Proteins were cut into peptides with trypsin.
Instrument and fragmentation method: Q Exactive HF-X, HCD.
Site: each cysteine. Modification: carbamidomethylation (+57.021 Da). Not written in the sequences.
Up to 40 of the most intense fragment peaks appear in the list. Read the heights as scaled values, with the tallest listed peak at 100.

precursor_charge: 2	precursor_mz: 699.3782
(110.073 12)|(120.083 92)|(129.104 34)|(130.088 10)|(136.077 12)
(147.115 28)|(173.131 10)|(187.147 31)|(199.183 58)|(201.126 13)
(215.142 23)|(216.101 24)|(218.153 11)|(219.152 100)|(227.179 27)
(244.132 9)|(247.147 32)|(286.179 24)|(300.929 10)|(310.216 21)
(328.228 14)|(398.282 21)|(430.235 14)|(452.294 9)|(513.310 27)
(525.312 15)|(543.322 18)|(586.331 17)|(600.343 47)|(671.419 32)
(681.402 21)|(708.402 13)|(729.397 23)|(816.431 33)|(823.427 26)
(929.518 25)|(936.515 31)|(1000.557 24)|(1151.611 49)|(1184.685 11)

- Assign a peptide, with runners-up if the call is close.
  - FVSQLDFTLEAK [secure]

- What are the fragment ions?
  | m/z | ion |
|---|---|
| 120.083 | imm F |
| 129.104 | y1-H2O |
| 130.088 | y1-NH3 |
| 147.115 | y1 |
| 187.147 | internal TL-CO |
| 201.126 | y2-NH3 |
| 215.142 | internal TL |
| 216.101 | internal SQ |
| 218.153 | y2 |
| 219.152 | a2 |
| 247.147 | b2 |
| 543.322 | y5-H2O |
| 708.402 | y6 |
| 823.427 | y7 |
| 936.515 | y8 |
| 1151.611 | y10 |

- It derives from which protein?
  CCA-adding enzyme (cca, A0AAW9JY30, Carnobacterium maltaromaticum), residues 166 to 177.

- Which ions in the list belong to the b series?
  b2.

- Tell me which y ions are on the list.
  y1, y2, y6, y7, y8 and y10.

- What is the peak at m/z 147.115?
  The ion y1 accounts for m/z 147.115: the last residue (K), charge 1+.